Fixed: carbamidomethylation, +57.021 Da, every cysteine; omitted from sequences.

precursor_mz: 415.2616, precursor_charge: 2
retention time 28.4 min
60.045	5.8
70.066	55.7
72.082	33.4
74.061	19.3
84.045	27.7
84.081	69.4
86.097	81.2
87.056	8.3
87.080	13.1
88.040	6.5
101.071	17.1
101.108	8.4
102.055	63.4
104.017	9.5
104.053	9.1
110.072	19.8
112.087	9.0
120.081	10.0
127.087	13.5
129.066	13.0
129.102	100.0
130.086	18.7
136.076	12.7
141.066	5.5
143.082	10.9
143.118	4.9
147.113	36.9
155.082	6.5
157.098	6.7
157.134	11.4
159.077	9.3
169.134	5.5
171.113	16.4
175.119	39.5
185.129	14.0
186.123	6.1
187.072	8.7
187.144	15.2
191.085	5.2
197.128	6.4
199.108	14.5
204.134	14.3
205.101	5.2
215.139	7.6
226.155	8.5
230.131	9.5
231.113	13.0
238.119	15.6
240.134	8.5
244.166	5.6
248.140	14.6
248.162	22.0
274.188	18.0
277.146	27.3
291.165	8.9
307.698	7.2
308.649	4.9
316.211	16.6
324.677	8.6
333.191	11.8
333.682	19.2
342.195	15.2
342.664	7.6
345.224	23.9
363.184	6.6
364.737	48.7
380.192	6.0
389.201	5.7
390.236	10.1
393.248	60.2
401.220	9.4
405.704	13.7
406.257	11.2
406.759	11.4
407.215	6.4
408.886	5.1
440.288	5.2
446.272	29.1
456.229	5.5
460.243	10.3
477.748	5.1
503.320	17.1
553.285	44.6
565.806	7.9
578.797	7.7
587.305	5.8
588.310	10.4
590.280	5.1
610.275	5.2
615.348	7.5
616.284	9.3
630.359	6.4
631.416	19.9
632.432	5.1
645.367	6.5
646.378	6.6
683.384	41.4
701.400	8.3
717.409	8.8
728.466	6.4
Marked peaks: 60.045 -> S immonium, 70.066 -> P immonium, 72.082 -> V immonium, 74.061 -> a1, 84.081 -> K-NH3 immonium, 86.097 -> L/I immonium, 101.108 -> K immonium, 129.102 -> y1-H2O, 130.086 -> y1-NH3, 147.113 -> y1, 171.113 -> a2, 186.123 -> y2-H2O, 199.108 -> b2, 204.134 -> y2, 291.165 -> y3, 307.698 -> y6-NH3 2+, 316.211 -> y6 2+, 364.737 -> y7 2+, 390.236 -> y4, 406.257 -> precursor-H2O 2+, 406.759 -> precursor-H2O 2+ isotope, 440.288 -> b4, 503.320 -> y5, 631.416 -> y6, 728.466 -> y7
Interpretation: TPKIVSGK
Confidence: 0.99
Other possibilities: nothing close
Molecular formula: C37H68N10O11; Calculated mass: 828.5069 Da; Mass error: +2.1 ppm; From protein: L-lactate dehydrogenase A chain (LDHA, P00338); Residues the ladder does not order: none

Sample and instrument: Organism: Homo sapiens. Fragment ions were generated by HCD.